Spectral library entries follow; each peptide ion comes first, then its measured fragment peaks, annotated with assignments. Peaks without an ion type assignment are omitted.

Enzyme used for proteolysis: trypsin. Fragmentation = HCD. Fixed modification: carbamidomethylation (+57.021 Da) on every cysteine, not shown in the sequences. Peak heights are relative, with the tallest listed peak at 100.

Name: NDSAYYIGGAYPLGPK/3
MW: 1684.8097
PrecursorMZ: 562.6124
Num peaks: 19
147.11 9 y1
230.08 7 b2
244.17 7 y2
268.17 4 PLG internal
299.10 8 b3-18
301.19 36 y3
322.14 4 SAY internal
370.13 24 b4-18
388.15 15 b4
511.32 100 y5
534.19 13 b5-17
551.21 14 b5
674.39 24 y6
696.26 5 b6-18
714.28 7 b6
745.43 15 y7
802.44 24 y8
859.47 88 y9
972.55 5 y10
Conf.: 99%

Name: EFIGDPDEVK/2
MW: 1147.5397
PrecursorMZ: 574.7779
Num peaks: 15
147.11 4 y1
213.09 8 DP internal
246.18 10 y2
249.12 50 a2
259.11 9 b2-18
277.12 19 b2
286.14 10 IGD internal
342.13 19 PDE internal
357.21 4 y3-18
375.23 10 y3
441.19 13 PDEV internal
587.30 100 y5
702.34 10 y6
759.35 56 y7
872.43 21 y8
Conf.: 99%

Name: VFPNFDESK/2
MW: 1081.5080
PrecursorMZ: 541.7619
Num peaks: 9
147.11 54 y1
219.15 66 a2
234.14 18 y2
247.14 19 b2
418.69 50 y7^2+
478.22 20 y4
625.28 24 y5
739.33 37 y6
836.38 100 y7
Conf.: 99%

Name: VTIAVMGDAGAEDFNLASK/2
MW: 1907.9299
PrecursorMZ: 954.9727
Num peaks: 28
171.11 11 AV internal
185.13 13 IA internal
201.12 31 b2
215.14 25 TI internal
234.14 21 y2
284.20 16 IAV internal
286.18 34 TIA internal
296.20 68 b3-18
305.18 18 y3
314.21 26 b3
357.25 17 a4
367.23 22 b4-18
385.24 100 b4
418.27 16 y4
466.30 24 b5-18
484.32 18 b5
532.31 19 y5
679.38 33 y6
794.40 20 y7
994.49 18 y9
1051.51 55 y10
1122.55 44 y11
1237.57 22 y12
1276.59 12 y13-18
1294.59 75 y13
1425.63 78 y14
1524.71 22 y15
1595.73 17 y16
Conf.: 99%

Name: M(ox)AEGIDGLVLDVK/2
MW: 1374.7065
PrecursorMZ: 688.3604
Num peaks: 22
147.11 32 y1
155.08 28 b2-64
191.08 84 a2
219.08 100 b2
246.18 48 y2
284.12 33 b3-64
286.14 24 GID internal
328.19 7 VLD internal
341.15 15 b4-64
343.16 18 GIDG internal
348.12 51 b3
361.21 37 y3
385.21 18 DGLV internal
405.14 23 b4
474.29 38 y4
573.36 24 y5
743.46 48 y7
858.49 67 y8
971.57 12 y9
1028.60 72 y10
1157.65 36 y11
1228.67 14 y12
Conf.: 99%

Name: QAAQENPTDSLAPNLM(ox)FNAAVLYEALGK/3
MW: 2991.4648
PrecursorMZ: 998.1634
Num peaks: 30
200.10 23 b2
204.13 64 y2
212.10 91 NP internal
271.14 30 b3
314.13 35 PTD internal
317.22 49 y3
325.19 65 PNL internal
364.15 20 YEA internal
388.26 51 y4
472.22 70 PNLM(ox) internal
511.22 36 b5-17
517.30 46 y5
528.24 19 b5
585.29 19 PTDSLA internal
625.26 41 b6-17
642.29 61 b6
680.36 83 y6
793.45 82 y7
883.96 79 y16^2+
884.46 100 y16^2+ isotope
892.51 57 y8
963.56 62 y9
1024.45 45 b10-18
1025.43 42 b10-17
1034.58 65 y10
1148.62 62 y11
1208.56 51 b12-18
1226.58 68 b12
1295.71 100 y12
1442.74 42 y13
Conf.: 99%